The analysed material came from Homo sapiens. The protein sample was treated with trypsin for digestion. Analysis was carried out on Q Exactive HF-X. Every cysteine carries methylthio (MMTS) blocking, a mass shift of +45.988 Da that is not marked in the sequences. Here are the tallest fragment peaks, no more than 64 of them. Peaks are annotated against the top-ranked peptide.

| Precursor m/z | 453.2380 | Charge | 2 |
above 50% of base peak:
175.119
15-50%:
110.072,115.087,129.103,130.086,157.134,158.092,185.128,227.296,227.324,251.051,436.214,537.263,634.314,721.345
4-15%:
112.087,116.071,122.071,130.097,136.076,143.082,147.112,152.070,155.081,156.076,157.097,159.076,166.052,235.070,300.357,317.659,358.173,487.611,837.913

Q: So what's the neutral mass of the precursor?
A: First m/z − 1.00728, then × 2: 904.461 Da.

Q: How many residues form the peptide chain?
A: 9 residues.

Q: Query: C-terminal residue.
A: R (arginine).

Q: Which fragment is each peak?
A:
| m/z | ion |
|---|---|
| 175.119 | y1+ |
| 436.214 | y4+ |
| 537.263 | y5+ |
| 634.314 | y6+ |
| 317.659 | y6++ |
| 721.345 | y7+ |
| 185.128 | b2+ |
| 158.092 | y1-NH3+ |
| 157.134 | a2+ |
| 112.087 | immonium R-NH3 |

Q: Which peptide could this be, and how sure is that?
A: AISPTSSSR (99%)

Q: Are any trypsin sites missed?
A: Zero.